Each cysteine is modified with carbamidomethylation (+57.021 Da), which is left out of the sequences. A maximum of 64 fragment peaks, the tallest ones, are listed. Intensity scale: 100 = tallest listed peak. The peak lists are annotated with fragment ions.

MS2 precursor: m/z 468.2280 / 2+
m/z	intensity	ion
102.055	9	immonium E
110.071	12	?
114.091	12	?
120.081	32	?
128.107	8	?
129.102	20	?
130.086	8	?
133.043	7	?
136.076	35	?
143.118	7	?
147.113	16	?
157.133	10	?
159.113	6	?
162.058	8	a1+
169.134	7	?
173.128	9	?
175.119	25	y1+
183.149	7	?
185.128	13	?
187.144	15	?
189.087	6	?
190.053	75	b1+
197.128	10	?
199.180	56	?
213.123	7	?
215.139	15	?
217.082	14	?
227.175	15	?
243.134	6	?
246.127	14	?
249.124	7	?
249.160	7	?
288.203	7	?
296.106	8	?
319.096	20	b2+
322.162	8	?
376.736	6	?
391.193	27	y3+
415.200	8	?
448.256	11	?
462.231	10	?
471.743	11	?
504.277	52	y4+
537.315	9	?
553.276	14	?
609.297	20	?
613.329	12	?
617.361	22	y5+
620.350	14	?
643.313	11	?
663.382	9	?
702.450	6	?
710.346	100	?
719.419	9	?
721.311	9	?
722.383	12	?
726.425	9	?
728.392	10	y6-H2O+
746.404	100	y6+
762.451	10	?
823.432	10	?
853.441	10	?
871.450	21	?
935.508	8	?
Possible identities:
- (+42.01)-M(+15.99)EIISER (0.99)
Mods: acetylation on the N-terminus and oxidation on M1 | Elemental formula: C38H66N10O15S | Calculated mass: 934.4430 Da | Error: -1.6 ppm | Share of listed intensity explained: 32% | Bonds covered: 5 of 6 | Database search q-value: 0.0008 | Precursor neutral mass: 934.441 Da

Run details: The sample is from Nicotiana benthamiana. Experimental condition: material: leaf nuclear fractions and isolated Cajal bodies; extract: fluorescence-activated sorted nuclei and particles, crosslink reversed; method: label-free, Orbitrap Exploris 480, top20 HCD; pooled peak list. Protein digestion was performed with trypsin. Fragment peaks have been charge-reduced to 1+ wherever their charge could be determined.